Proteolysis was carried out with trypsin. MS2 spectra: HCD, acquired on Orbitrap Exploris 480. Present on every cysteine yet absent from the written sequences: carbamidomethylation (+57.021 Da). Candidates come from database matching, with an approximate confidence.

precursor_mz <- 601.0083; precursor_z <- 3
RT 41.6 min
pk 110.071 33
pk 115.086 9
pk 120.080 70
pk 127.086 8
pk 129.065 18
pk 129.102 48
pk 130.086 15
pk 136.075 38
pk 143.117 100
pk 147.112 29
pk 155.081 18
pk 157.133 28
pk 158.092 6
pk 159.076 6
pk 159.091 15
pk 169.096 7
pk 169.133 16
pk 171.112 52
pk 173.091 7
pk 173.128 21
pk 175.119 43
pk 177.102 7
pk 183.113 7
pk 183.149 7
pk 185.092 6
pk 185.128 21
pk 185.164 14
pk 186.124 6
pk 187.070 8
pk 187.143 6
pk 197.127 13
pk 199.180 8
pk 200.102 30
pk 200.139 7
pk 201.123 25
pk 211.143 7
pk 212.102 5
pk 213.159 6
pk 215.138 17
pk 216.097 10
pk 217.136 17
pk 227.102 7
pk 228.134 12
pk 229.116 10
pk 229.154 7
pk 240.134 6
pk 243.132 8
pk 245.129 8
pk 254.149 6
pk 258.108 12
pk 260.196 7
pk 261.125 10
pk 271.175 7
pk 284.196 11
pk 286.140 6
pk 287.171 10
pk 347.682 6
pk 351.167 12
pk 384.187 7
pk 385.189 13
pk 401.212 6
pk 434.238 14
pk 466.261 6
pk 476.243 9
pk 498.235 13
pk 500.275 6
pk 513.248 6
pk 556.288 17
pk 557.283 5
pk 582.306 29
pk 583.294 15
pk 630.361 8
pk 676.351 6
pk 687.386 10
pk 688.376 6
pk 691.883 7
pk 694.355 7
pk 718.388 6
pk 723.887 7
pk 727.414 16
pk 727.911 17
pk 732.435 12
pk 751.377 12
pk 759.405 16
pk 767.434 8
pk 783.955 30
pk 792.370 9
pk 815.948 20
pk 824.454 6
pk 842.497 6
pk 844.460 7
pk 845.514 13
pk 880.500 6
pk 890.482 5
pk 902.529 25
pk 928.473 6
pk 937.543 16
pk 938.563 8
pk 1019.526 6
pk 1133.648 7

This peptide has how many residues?
17 residues.

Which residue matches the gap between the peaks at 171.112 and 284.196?
The step is 113.084; leucine or isoleucine (L/I) has residue mass 113.084 and matches it.

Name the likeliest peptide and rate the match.
AVLALREPSLGPVFGM(ox)K
P(correct): 0.99

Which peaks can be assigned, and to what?
mz,ion
147.112,y1
351.167,y3
498.235,y4
694.355,y6
347.682,y6^2
751.377,y7
476.243,y9^2
723.887,y13^2
759.405,y14^2
815.948,y15^2
171.112,b2
284.196,b3
937.543,b9
129.102,y1-H2O
130.086,y1-NH3
287.171,y3-CH4SO
434.238,y4-CH4SO
630.361,y6-CH4SO
143.117,a2
254.149,internal-GPV
120.080,F immonium

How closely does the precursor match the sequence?
Calc. m/z 601.0062, error +3.5 ppm.